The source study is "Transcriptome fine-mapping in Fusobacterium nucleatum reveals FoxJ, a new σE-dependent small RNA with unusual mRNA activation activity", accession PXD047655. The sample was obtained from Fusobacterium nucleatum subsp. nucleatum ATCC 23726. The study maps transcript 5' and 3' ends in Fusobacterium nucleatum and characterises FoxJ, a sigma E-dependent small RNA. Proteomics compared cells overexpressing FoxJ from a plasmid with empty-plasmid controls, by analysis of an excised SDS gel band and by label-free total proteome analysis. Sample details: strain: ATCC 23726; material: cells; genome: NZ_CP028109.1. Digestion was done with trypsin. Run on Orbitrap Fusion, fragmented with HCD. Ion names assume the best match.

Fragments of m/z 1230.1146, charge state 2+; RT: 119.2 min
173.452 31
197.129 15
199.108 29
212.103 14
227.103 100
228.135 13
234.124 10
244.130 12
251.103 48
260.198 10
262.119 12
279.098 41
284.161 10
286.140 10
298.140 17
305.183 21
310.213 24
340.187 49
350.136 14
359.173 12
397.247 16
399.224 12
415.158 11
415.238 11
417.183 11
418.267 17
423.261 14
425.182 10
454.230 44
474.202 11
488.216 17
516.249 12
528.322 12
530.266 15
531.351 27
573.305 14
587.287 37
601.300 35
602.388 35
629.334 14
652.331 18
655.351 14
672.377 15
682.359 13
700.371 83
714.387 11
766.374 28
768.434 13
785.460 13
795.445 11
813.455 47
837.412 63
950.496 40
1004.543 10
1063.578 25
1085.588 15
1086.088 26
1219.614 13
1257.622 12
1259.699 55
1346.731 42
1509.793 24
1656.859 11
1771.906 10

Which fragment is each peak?
m/z 260.198: y2
m/z 423.261: y3
m/z 652.331: y5
m/z 766.374: y6
m/z 837.412: y7
m/z 950.496: y8
m/z 1063.578: y9
m/z 1259.699: y11
m/z 1346.731: y12
m/z 1509.793: y13
m/z 1656.859: y14
m/z 279.098: b2
m/z 350.136: b3
m/z 251.103: a2
m/z 284.161: internal SPV
m/z 298.140: internal APE
m/z 310.213: internal PVI
m/z 340.187: internal PEL
m/z 397.247: internal SPVI
m/z 415.158: internal ANND
m/z 425.182: internal NFY
m/z 454.230: internal PELN
m/z 601.300: internal PELNF

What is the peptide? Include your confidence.
#1 DYAPELNFYSPVIIANNDYLK (very strong, 99%)

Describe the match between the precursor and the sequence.
Compared with the calculated m/z (1230.1101), the error amounts to +3.7 ppm.

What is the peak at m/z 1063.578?
m/z 1063.578 represents y9, namely the last 9 residues (IIANNDYLK), charge 1+.